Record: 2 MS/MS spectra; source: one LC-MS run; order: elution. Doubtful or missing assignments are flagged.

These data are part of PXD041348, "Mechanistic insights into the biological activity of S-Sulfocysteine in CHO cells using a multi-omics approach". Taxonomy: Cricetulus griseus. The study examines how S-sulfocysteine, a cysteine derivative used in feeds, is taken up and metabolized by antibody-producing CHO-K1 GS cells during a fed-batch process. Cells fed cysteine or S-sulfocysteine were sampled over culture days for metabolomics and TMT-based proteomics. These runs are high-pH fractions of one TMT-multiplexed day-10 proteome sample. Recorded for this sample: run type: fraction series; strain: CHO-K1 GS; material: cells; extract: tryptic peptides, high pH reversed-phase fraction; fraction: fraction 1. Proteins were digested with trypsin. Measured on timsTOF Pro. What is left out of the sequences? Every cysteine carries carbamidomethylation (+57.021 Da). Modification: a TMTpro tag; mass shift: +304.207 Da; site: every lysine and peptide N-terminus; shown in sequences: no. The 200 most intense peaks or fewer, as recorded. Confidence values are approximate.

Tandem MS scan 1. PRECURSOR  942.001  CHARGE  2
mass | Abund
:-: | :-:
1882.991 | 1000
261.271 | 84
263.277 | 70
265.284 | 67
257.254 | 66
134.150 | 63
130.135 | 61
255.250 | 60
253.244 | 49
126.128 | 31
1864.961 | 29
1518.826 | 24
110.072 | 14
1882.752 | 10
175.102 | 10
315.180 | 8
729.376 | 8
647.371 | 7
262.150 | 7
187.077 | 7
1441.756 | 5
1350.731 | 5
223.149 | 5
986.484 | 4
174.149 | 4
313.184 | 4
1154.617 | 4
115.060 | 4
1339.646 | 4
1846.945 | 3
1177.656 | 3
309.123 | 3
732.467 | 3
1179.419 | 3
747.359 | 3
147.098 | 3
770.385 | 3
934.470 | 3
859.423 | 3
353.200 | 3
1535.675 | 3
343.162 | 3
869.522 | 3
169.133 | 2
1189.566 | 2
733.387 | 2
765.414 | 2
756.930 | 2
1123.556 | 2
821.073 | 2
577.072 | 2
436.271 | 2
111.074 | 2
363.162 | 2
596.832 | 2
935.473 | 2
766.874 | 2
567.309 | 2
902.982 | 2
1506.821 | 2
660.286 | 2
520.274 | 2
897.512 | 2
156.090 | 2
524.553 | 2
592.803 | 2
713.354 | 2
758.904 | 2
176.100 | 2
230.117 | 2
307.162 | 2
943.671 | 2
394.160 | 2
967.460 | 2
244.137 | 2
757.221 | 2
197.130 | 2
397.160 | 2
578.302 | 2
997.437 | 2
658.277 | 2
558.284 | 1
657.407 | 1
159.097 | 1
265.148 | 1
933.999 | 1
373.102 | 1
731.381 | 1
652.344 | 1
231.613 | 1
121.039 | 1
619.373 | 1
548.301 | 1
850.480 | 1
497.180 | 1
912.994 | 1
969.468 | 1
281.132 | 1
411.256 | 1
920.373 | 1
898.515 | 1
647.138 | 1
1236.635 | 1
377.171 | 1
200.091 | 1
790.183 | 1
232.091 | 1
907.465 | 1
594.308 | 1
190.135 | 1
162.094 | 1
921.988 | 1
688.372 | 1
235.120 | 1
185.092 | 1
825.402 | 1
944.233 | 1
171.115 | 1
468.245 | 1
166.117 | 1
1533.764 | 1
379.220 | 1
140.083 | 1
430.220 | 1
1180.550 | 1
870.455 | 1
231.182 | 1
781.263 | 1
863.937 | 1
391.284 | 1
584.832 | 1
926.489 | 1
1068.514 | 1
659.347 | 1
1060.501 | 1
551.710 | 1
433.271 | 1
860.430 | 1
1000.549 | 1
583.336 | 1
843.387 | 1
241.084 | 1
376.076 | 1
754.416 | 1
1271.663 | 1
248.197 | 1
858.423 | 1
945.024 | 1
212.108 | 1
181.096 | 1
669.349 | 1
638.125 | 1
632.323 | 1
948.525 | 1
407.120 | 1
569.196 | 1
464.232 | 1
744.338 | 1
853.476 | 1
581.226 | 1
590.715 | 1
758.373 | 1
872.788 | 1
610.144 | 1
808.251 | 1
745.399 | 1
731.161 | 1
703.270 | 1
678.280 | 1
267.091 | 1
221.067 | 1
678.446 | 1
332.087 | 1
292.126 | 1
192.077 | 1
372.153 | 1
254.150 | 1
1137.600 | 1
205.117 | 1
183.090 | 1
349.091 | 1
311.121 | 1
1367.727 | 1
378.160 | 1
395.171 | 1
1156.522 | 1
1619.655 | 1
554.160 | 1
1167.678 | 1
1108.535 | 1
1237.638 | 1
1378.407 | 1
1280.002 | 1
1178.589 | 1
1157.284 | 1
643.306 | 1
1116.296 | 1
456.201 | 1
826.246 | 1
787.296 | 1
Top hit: GGEVLHQEPVGVDSR
Confidence in the match: tentative
Not ruled out: nothing close
Fragment matches: {"262.150": "y2", "377.171": "y3", "729.376": "y7", "858.423": "y8", "986.484": "y9", "1123.556": "y10", "1236.635": "y11", "548.301": "b3", "647.371": "b4", "897.512": "b6", "1154.617": "b8", "1350.731": "b10", "1506.821": "b12", "244.137": "y2-H2O", "969.468": "y9-NH3", "659.347": "y12-H2O(2+)", "1137.600": "b8-NH3", "745.399": "b12-NH3(2+)", "619.373": "a4", "869.522": "a6", "1882.991": "parent", "110.072": "immonium H", "126.128": "tag reporter", "130.135": "tag reporter", "134.150": "tag reporter", "111.074": "immonium H iso1", "898.515": "b6 iso1", "1237.638": "y11 iso1"}

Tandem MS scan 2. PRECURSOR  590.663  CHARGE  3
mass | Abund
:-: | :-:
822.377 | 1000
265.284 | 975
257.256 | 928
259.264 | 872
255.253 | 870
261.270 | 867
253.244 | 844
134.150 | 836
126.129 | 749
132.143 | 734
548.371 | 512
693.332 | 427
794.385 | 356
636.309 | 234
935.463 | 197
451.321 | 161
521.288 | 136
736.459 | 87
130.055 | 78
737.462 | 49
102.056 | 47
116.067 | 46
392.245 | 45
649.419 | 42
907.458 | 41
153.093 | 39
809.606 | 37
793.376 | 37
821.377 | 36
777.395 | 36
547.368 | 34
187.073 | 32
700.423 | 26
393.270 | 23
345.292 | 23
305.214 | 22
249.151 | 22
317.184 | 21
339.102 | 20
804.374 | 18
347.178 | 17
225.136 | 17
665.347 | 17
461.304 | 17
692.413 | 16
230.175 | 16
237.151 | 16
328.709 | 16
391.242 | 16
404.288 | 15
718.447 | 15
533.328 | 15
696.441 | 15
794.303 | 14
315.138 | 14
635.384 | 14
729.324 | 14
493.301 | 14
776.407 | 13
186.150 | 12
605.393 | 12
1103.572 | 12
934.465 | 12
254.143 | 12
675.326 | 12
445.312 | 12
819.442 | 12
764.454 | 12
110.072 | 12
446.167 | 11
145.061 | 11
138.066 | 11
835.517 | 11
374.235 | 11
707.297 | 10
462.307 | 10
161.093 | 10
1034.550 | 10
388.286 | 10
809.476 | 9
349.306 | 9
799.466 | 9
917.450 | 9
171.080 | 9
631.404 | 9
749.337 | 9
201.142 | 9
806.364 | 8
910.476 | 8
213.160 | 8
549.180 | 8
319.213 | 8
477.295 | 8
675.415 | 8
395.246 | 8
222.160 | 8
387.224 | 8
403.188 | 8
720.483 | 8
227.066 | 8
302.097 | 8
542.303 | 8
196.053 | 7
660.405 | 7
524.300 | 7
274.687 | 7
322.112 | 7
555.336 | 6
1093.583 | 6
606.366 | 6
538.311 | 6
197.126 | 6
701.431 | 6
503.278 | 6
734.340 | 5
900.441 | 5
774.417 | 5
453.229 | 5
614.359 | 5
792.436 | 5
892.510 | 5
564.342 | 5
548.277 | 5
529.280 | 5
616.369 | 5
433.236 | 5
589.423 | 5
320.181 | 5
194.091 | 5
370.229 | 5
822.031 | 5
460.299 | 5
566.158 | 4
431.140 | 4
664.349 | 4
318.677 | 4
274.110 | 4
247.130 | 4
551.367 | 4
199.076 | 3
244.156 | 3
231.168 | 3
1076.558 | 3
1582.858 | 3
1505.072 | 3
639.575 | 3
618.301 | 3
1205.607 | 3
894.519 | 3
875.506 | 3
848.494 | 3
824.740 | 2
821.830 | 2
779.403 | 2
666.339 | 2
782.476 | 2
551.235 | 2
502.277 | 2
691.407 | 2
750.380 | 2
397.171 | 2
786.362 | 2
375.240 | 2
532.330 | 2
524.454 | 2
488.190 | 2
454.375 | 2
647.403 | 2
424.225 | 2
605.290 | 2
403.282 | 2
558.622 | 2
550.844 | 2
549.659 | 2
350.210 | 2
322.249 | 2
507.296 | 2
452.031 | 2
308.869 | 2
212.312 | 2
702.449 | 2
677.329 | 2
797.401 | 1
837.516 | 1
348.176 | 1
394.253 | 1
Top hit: SEDGEIVSTPK
Confidence in the match: firm
Not ruled out: nothing close
Fragment matches: {"451.321": "y1", "548.371": "y2", "274.687": "y2(2+)", "649.419": "y3", "835.517": "y5", "392.245": "b1", "521.288": "b2", "636.309": "b3", "693.332": "b4", "822.377": "b5", "935.463": "b6", "631.404": "y3-H2O", "503.278": "b2-H2O", "618.301": "b3-H2O", "675.326": "b4-H2O", "804.374": "b5-H2O", "917.450": "b6-H2O", "794.385": "a5", "302.097": "int(EDG)", "431.140": "int(EDGE)", "102.056": "immonium E", "305.214": "tag ion", "126.129": "tag reporter", "132.143": "tag reporter", "134.150": "tag reporter"}